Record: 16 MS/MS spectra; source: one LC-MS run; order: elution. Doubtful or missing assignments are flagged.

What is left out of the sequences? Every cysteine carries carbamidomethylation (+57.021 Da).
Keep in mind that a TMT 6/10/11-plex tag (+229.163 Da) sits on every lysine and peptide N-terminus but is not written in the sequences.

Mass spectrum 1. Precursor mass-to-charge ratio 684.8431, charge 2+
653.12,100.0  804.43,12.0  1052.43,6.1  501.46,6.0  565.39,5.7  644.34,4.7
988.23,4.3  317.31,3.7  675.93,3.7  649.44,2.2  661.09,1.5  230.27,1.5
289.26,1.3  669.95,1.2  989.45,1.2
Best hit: SPGAFDM[+15.9949]SGVR
P(correct): 0.60
Runners-up: another sequence or form (confidence 0.40)
Interpreted peaks:
a1: 289.26
b1: 317.31
y5: 565.39
precursor-H2O^2+: 675.93
b6: 804.43
y10: 1052.43

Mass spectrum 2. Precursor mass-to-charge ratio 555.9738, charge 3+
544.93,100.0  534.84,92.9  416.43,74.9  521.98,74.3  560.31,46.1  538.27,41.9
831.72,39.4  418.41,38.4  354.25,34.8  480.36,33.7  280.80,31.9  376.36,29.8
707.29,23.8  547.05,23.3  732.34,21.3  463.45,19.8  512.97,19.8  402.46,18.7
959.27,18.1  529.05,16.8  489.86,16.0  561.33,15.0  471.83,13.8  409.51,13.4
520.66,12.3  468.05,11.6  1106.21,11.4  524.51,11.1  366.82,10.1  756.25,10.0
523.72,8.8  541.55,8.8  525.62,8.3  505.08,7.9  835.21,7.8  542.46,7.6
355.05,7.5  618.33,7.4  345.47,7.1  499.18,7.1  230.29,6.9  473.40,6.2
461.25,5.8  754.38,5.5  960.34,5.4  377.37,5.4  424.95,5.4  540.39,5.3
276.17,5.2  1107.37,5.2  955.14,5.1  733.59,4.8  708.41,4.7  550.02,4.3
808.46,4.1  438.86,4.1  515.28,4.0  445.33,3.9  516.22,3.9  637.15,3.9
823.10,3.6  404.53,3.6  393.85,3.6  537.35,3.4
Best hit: M[+15.9949]LQNVQM[+15.9949]PSK
P(correct): 0.99
Interpreted peaks:
y3^2+: 280.80
y4^2+: 354.25
b4^2+: 366.82
y1: 376.36
y1 iso1: 377.37
b5^2+: 416.43
y5^2+: 418.41
y2-H2O: 445.33
y2: 463.45
y6^2+: 468.05
b6^2+: 480.36
y7^2+: 524.51
b7-H2O^2+: 544.93
y3: 560.31
y3 iso1: 561.33
b3: 618.33
y4: 707.29
y4 iso1: 708.41
b4: 732.34
b6: 959.27
b6 iso1: 960.34

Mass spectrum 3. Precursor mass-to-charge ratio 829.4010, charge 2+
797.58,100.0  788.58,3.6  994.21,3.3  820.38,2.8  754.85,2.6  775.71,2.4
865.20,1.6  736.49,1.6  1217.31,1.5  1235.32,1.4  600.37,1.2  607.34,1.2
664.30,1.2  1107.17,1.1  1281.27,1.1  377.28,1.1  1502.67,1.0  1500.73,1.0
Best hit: FTEEEELQM[+15.9949]TR
P(correct): 0.90
Interpreted peaks:
precursor-H2O^2+: 820.38
b5: 865.20
b6: 994.21
b8: 1235.32

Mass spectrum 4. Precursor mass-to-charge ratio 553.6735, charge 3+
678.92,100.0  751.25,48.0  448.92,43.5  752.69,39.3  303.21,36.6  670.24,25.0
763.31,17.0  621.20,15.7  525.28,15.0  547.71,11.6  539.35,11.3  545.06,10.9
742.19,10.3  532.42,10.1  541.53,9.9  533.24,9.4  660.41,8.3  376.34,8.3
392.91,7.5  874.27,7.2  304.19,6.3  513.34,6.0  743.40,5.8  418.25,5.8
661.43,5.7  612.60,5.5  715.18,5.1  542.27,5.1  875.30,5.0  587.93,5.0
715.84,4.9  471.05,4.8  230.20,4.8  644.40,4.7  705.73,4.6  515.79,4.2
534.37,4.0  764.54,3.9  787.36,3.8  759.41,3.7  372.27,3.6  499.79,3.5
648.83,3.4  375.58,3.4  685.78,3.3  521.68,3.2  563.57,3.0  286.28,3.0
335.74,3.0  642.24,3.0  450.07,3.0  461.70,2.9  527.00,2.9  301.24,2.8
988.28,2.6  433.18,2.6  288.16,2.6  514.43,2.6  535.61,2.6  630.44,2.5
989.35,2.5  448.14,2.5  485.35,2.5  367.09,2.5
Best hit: AAIYDKYK
P(correct): 0.90
Interpreted peaks:
b1: 301.24
b2: 372.27
y1: 376.34
y3^2+: 448.92
b3: 485.35
y2: 539.35
precursor-H2O^3+: 547.71
y5^2+: 587.93
y6^2+: 644.40
b5: 763.31

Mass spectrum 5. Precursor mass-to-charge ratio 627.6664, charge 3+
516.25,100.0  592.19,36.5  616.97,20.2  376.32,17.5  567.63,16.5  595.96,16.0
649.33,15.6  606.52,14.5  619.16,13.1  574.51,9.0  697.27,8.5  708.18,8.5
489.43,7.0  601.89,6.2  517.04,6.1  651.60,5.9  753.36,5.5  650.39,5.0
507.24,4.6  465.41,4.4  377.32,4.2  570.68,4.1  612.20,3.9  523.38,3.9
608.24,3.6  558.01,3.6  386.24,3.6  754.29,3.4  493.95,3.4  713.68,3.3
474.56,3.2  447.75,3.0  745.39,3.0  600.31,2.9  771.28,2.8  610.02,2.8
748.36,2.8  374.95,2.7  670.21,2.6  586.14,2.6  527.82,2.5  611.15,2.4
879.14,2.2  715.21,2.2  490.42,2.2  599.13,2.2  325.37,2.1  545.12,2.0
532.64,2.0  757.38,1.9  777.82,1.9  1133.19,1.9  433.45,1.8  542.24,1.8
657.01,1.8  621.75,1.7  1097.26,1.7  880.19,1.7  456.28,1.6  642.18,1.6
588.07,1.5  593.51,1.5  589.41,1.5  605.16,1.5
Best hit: M[+15.9949]PAAETTGEVCLK
P(correct): 0.90
Interpreted peaks:
y1: 376.32
y2: 489.43
y2 iso1: 490.42
b9^2+: 567.63
b10^2+: 616.97
y3: 649.33
y3 iso1: 650.39
b11^2+: 697.27
b5: 745.39
y4: 748.36

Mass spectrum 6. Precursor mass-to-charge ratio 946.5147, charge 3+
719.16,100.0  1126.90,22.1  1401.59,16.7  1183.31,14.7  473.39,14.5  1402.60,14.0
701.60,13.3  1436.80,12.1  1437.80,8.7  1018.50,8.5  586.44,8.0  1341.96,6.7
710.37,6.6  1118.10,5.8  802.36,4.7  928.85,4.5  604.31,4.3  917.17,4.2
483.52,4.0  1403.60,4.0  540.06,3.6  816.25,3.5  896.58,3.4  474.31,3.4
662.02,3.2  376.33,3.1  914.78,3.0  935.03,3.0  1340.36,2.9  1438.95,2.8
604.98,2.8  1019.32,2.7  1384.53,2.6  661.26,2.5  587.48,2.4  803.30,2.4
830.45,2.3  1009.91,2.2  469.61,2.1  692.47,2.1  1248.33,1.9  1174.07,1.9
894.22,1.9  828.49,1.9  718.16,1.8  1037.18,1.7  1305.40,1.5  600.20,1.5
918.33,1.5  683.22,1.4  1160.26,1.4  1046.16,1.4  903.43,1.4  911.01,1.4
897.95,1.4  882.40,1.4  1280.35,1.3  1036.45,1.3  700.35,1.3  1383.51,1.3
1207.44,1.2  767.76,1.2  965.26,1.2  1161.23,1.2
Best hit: IKQHLENDPGSNEDTDIPK
P(correct): 0.99
Interpreted peaks:
y1: 376.33
y2: 473.39
y2 iso1: 474.31
b4^2+: 483.52
b5^2+: 540.06
y3: 586.44
y3 iso1: 587.48
b6^2+: 604.31
y11-H2O^2+: 692.47
y11^2+ or y4: 701.60
b8^2+: 719.16
y5: 802.36
y5 iso1: 803.30
b11-H2O^2+: 830.45
b12^2+: 896.58
b14^2+: 1018.50
b16^2+: 1126.90
b17^2+: 1183.31
y11: 1401.59
y11 iso1: 1402.60
b8: 1436.80
b8 iso1: 1437.80

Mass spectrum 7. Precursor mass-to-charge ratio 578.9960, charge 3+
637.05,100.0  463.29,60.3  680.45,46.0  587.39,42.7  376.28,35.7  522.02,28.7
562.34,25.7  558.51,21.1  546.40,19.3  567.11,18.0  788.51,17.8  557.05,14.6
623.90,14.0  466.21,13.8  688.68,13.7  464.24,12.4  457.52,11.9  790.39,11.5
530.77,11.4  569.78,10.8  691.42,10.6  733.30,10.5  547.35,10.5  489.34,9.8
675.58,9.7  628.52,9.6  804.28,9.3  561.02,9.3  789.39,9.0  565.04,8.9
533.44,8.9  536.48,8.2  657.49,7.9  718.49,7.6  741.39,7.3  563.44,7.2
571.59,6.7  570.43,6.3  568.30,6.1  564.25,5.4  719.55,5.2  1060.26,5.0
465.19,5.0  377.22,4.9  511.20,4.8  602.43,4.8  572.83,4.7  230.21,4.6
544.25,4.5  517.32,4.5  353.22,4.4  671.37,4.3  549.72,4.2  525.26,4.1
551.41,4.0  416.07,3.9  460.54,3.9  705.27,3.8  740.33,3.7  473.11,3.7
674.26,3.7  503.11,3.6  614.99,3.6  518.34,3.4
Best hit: VEM[+15.9949]QPTELVSK
P(correct): 0.99
Interpreted peaks:
y1: 376.28
y1 iso1: 377.22
y2: 463.29
y2 iso1: 464.24
b6^2+: 466.21
b7-H2O^2+: 522.02
b7^2+: 530.77
y3-H2O: 544.25
y8-H2O^2+: 557.05
y3: 562.34
y3 iso1: 563.44
b8^2+: 587.39
b9^2+: 637.05
y4-H2O: 657.49
b10-H2O^2+: 671.37
y4: 675.58
b10^2+: 680.45
b4: 733.30

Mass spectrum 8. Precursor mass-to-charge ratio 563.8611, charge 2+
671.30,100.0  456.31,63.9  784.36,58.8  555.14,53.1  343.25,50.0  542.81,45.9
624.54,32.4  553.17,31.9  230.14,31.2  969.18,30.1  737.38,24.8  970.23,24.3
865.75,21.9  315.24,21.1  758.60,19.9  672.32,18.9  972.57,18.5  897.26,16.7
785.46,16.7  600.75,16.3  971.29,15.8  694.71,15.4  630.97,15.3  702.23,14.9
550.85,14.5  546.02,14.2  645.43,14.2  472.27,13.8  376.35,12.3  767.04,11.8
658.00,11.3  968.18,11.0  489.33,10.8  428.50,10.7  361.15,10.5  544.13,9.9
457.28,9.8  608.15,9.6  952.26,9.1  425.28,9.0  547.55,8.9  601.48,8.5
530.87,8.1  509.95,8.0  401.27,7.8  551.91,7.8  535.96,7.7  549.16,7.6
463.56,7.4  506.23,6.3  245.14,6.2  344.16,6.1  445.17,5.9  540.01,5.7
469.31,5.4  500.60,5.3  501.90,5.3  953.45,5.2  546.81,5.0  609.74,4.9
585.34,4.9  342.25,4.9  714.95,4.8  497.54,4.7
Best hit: IIPALQSR
P(correct): 0.99
Interpreted peaks:
y2-NH3: 245.14
a1: 315.24
b1: 343.25
b2: 456.31
b2 iso1: 457.28
b3: 553.17
precursor-H2O^2+: 555.14
b4: 624.54
y6: 671.30
y6 iso1: 672.32
b5: 737.38
y7: 784.36
y7 iso1: 785.46

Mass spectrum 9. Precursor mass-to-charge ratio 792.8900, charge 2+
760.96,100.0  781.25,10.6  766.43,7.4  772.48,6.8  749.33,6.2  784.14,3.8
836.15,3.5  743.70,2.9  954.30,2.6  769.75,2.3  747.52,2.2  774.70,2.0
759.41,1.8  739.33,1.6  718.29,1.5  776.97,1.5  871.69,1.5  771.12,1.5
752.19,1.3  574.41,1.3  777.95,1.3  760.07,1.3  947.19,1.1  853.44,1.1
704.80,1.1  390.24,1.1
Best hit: CLAM[+15.9949]DVQAFER
P(correct): 0.90
Interpreted peaks:
y6: 749.33
b5: 836.15

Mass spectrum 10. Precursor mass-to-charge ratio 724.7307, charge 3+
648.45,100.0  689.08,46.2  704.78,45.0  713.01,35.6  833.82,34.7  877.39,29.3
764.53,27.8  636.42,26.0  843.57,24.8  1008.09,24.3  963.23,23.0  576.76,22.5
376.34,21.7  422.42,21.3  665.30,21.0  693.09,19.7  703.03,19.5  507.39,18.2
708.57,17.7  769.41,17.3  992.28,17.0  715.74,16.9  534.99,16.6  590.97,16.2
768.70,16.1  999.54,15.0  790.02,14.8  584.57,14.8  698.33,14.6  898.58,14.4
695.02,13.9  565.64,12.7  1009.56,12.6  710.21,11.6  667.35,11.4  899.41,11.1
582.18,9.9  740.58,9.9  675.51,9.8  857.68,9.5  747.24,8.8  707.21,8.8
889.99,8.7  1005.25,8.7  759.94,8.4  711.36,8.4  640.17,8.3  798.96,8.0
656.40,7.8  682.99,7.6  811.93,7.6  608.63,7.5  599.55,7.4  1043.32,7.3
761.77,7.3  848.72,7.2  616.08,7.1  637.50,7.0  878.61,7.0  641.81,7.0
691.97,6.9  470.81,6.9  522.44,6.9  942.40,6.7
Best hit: LRGTADVTHDLQEMK
P(correct): 0.99
Interpreted peaks:
y1: 376.34
b6^2+: 422.42
y2: 507.39
b8^2+: 522.44
y7^2+: 565.64
b9^2+: 590.97
y8^2+: 616.08
y3: 636.42
y3 iso1: 637.50
b10^2+: 648.45
y9-H2O^2+: 656.40
b11^2+: 704.78
y4: 764.53
b13^2+: 833.82
b6: 843.57

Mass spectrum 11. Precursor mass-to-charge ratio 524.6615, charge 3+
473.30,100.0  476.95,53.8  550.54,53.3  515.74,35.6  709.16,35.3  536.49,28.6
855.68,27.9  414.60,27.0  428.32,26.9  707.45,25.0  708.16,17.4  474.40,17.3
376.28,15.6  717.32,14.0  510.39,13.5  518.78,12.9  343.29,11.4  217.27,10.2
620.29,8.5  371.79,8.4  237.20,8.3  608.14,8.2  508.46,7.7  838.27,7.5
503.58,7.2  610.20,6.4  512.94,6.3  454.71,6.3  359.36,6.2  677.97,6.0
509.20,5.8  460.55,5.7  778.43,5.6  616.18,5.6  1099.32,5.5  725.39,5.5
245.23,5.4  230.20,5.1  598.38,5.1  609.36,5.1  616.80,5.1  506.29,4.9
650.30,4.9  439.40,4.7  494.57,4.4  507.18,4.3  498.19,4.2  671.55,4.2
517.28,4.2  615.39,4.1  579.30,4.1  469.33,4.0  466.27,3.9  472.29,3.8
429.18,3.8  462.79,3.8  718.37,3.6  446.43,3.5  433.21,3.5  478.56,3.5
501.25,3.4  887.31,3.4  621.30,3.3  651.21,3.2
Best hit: LRGEGLPFPK
P(correct): 0.99
Interpreted peaks:
y2^2+: 237.20
b1: 343.29
b5^2+: 371.79
y1: 376.28
b6^2+: 428.32
y2: 473.30
y2 iso1: 474.40
b7^2+: 476.95
precursor-H2O^3+: 518.78
b8^2+: 550.54
y9^2+: 615.39
y3: 620.29
y3 iso1: 621.30
y4: 717.32
y4 iso1: 718.37
b6: 855.68

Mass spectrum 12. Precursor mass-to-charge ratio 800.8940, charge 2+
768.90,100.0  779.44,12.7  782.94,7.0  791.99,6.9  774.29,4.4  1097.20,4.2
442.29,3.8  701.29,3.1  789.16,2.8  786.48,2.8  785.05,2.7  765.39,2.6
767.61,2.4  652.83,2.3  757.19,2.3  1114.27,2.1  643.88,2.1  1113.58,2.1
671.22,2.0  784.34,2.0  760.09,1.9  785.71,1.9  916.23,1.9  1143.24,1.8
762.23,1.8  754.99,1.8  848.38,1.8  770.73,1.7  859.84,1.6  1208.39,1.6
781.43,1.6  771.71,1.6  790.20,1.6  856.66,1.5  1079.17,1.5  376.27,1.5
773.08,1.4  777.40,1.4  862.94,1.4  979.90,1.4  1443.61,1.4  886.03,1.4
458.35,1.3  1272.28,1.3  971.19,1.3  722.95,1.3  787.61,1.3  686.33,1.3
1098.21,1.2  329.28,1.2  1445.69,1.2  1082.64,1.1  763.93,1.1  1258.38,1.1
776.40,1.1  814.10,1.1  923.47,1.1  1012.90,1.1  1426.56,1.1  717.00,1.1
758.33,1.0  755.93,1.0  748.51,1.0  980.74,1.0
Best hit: VVCGM[+15.9949]FGFPGER
P(correct): 0.90
Interpreted peaks:
b5-H2O: 774.29
precursor-H2O^2+: 791.99

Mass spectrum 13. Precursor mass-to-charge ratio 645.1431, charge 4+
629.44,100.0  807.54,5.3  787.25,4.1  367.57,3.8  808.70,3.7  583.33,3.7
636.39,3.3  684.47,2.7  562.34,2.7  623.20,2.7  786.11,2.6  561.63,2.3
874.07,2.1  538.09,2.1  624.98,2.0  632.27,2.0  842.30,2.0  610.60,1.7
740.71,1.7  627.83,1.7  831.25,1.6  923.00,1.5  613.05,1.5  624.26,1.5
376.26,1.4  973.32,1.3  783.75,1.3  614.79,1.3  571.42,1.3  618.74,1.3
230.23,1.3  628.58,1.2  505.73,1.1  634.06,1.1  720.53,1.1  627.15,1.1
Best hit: EVLLFPAM[+15.9949]KPEDKK
P(correct): 0.90
Interpreted peaks:
y2^2+: 367.57
y5^2+: 538.09
y9^3+: 583.33
y10^3+: 632.27
b4: 684.47
y9^2+: 874.07

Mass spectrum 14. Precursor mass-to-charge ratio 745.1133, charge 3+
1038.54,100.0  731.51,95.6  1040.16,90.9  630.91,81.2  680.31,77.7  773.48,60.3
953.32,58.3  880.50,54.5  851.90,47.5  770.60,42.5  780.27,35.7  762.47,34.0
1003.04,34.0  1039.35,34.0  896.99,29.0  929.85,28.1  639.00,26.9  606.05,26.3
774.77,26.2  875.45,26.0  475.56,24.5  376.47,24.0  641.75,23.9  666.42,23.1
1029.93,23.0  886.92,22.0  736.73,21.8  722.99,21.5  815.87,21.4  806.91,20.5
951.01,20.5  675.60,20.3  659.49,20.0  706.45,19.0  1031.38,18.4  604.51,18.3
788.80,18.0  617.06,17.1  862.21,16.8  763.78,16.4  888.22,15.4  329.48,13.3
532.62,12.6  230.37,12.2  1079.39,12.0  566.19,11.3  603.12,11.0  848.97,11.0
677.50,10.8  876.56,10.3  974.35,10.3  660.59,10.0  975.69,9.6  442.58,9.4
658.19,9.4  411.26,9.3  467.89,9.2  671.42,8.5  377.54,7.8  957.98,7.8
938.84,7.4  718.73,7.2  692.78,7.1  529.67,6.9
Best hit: VLSEDKEVLSAEVK
P(correct): 0.99
Interpreted peaks:
y1: 376.47
y1 iso1: 377.54
y2: 475.56
b3: 529.67
b6^2+: 566.19
y3: 604.51
y4: 675.60
b8^2+: 680.31
b9^2+: 736.73
y5: 762.47
b5: 773.48
b10^2+: 780.27
y10^2+: 788.80
b11^2+: 815.87
y6: 875.45
y6 iso1: 876.56
y12^2+: 896.99
b13^2+: 929.85
y13^2+: 953.32

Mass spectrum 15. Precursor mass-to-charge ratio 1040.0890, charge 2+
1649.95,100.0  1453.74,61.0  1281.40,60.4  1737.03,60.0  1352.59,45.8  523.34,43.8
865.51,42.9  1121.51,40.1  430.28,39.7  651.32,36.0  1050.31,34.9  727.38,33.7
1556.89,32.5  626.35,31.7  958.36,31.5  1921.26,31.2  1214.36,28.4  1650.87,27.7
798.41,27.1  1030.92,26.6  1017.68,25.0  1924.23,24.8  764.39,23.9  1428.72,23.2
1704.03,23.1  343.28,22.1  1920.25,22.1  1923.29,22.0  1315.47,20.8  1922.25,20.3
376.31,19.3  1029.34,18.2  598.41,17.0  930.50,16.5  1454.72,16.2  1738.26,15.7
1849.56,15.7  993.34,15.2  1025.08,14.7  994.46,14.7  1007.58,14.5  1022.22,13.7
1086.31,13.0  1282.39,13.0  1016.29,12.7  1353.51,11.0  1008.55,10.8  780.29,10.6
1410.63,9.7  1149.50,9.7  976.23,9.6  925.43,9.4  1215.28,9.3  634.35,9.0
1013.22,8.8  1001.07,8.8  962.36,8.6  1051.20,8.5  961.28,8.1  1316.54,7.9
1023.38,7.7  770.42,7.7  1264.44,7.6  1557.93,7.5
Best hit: LSPVTACAGQTLQFK
P(correct): 0.99
Interpreted peaks:
b1: 343.28
y1: 376.31
b2: 430.28
y2: 523.34
a4: 598.41
b4: 626.35
y3-NH3: 634.35
y3: 651.32
b5: 727.38
y4: 764.39
a6: 770.42
b6-H2O: 780.29
b6: 798.41
y5: 865.51
a7: 930.50
b7: 958.36
y6: 993.34
b8: 1029.34
precursor-H2O^2+: 1030.92
y7: 1050.31
y7 iso1: 1051.20
b9: 1086.31
y8: 1121.51
b10: 1214.36
b10 iso1: 1215.28
y9-NH3: 1264.44
y9: 1281.40
y9 iso1: 1282.39
b11: 1315.47
b11 iso1: 1316.54
y10: 1352.59
y10 iso1: 1353.51
b12-H2O: 1410.63
b12: 1428.72
y11: 1453.74
y11 iso1: 1454.72
b13: 1556.89
b13 iso1: 1557.93
y13: 1649.95
y13 iso1: 1650.87
b14: 1704.03
y14: 1737.03

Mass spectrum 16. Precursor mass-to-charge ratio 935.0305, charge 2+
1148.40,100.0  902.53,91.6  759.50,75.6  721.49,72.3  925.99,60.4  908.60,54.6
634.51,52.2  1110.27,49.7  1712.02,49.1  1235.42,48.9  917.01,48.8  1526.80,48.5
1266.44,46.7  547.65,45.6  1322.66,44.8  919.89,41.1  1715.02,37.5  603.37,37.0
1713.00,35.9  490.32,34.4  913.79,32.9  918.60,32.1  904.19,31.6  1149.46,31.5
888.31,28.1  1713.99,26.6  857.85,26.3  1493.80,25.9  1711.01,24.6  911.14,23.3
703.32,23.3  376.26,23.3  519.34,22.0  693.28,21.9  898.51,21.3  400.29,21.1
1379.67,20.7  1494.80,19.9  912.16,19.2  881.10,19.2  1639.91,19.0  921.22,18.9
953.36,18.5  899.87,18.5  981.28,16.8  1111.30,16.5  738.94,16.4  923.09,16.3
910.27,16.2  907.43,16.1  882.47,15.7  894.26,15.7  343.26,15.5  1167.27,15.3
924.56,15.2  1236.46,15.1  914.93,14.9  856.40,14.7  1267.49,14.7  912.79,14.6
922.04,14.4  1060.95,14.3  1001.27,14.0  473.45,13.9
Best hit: LGFSSPYEGVLNK
P(correct): 0.99
Interpreted peaks:
b1: 343.26
y1: 376.26
b2: 400.29
y2: 490.32
a3: 519.34
y3: 603.37
b4: 634.51
a5: 693.28
b5-H2O: 703.32
b5: 721.49
y5: 759.50
y6: 888.31
precursor-H2O^2+: 925.99
b7: 981.28
y8: 1148.40
y8 iso1: 1149.46
y9: 1235.42
y9 iso1: 1236.46
b10: 1266.44
b10 iso1: 1267.49
y10: 1322.66
b11: 1379.67
b12: 1493.80
b12 iso1: 1494.80
y12: 1526.80

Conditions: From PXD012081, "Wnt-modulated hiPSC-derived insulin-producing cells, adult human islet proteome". The sample under study is from Homo sapiens. Experimental condition: run type: fraction series; material: hiPSC-derived pancreatic endocrine cells and adult pancreatic islets (mixed in TMT pool); extract: basic pH reversed-phase peptide fraction. Protein cleavage by trypsin. Fragmentation: CID; instrument: Orbitrap Fusion. Fragment masses are of low resolution, good to about 0.5 m/z.